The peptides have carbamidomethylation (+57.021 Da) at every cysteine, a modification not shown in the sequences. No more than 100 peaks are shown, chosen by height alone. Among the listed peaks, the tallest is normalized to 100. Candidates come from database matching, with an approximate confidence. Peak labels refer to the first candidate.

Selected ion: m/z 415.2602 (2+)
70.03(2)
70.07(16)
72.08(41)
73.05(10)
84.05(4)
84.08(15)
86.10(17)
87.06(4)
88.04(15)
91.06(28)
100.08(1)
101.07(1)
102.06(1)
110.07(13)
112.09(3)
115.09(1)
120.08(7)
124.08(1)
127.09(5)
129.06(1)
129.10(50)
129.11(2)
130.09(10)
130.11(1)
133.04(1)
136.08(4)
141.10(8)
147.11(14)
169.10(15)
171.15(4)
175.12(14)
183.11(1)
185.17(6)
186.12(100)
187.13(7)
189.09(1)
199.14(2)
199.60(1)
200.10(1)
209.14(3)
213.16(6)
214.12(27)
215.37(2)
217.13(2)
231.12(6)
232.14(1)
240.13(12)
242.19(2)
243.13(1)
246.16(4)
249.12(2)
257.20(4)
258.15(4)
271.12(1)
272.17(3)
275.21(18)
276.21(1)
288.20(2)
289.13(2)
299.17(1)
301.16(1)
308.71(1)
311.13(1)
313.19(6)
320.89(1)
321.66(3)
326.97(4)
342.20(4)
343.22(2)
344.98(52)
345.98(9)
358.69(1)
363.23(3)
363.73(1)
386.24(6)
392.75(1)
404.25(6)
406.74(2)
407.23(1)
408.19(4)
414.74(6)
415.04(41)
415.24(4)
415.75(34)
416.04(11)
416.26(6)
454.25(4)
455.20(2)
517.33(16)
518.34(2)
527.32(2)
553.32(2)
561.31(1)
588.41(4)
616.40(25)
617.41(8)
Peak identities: y1+ = 147.11 | y2+ = 275.21 | y3+ = 404.25 | y4+ = 517.33 | y5+ = 616.40 | y5++ = 308.71 | b2+ = 214.12 | b3+ = 313.19 | y1-H2O+ = 129.10 | y1-NH3+ = 130.09 | y2-H2O+ = 257.20 | y3-H2O+ = 386.24 | a1+ = 87.06 | a2+ = 186.12 | p-NH3++ = 406.74 | int. VV-CO = 171.15 | int. VL-CO = 185.17 | int. VV = 199.14 | int. VL = 213.16 | int. EK-H2O = 240.13 | int. LE = 243.13 | int. EK = 258.15 | int. VLE = 342.20 | Imm-V = 72.08 | Imm-E-H2O = 84.05 | Imm-K-NH3 = 84.08 | Imm-L/I = 86.10 | Imm-E = 102.06 | y1-H2O+ isotope = 130.11 | a2+ isotope = 187.13 | y2+ isotope = 276.21 | y4+ isotope = 518.34 | y5+ isotope = 617.41
Top hit: NVVLEKK
Match confidence: 0.99
Alternative assignments: -
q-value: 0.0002
Measured neutral mass: 828.506 Da
Order not shown by the fragments: N1-V2

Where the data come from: Origin (species): Frankia alni ACN14a. Sample conditions: strain: ACN14a. The peptides come from proteins digested with trypsin. The instrument in this experiment was Q Exactive.